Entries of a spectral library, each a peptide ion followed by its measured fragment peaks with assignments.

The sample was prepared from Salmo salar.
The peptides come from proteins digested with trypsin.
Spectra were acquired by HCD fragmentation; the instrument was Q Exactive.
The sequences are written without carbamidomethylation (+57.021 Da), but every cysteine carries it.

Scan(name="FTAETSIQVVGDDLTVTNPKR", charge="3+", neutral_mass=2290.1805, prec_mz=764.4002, data=[(158.909,0.035),(159.091,0.216),(162.395,0.042),(165.051,0.034),(167.081,0.039),(173.128,0.057,"int(SI-CO)"),(175.119,0.217,"y1"),(176.107,0.301),(178.053,1.000),(200.140,0.073),(201.087,0.084,"int(AE)"),(201.123,0.038,"int(SI)"),(210.025,0.586),(215.473,0.037),(221.128,0.243,"a2"),(231.113,0.214,"b2-H2O"),(244.091,0.049),(260.606,0.042),(301.025,0.043),(302.146,0.080,"b3-H2O"),(329.180,0.078,"int(SIQ)"),(335.440,0.046),(341.220,0.046,"int(IQV)"),(400.267,0.099,"y3"),(425.081,0.061),(514.311,0.076,"y4"),(615.356,0.201,"y5"),(649.568,0.092),(649.673,0.056),(762.406,0.088,"y14-H2O++"),(815.475,0.245,"y7"),(928.563,0.097,"y8"),(1043.573,0.084,"y9"),(1215.626,0.556,"y11"),(1314.718,0.401,"y12"),(1315.705,0.257),(1413.759,0.117,"y13"),(1414.790,0.076),(1491.237,0.071),(1691.646,0.082),(1830.826,0.070)])
Chance of being right: 99%

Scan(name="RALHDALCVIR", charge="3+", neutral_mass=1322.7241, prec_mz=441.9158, data=[(92.361,0.156),(101.072,0.047),(102.056,0.065),(104.054,0.044),(110.072,0.651,"Imm-H"),(115.087,0.354),(120.081,0.186),(128.107,0.122),(129.066,0.030),(129.102,0.447),(130.087,0.053),(133.044,0.100,"Imm-C(cam)"),(136.076,0.161),(143.082,0.146),(143.118,0.030),(145.097,0.112),(147.113,0.036),(157.134,0.047),(158.093,0.046,"y1-NH3"),(159.076,0.035),(167.119,0.031),(169.098,0.030),(173.129,1.000),(174.280,0.030),(175.119,0.247,"y1"),(187.108,0.110),(201.123,0.233),(225.651,0.161),(226.729,0.032),(228.144,0.038,"b2"),(232.112,0.054),(239.648,0.231,"b4++"),(240.133,0.045),(260.105,0.037),(261.168,0.134),(267.116,0.041),(271.175,0.038,"y2-NH3"),(276.065,0.034),(297.161,0.605,"b5++"),(302.085,0.106),(313.234,0.141,"a3"),(319.110,0.257),(332.681,0.053,"b6++"),(341.230,0.291,"b3"),(359.166,0.035),(375.133,0.035),(376.192,0.049),(387.272,0.095,"y3"),(461.152,0.035),(478.288,0.037,"b4"),(490.237,0.233),(498.787,0.032),(547.301,0.239,"y4"),(576.173,0.098),(618.331,0.157),(660.384,0.059,"y5"),(667.422,0.120),(682.797,0.042),(711.305,0.053),(731.423,0.117,"y6"),(747.372,0.232),(804.293,0.040),(846.448,0.129,"y7"),(961.474,0.049)])
Chance of being right: 99%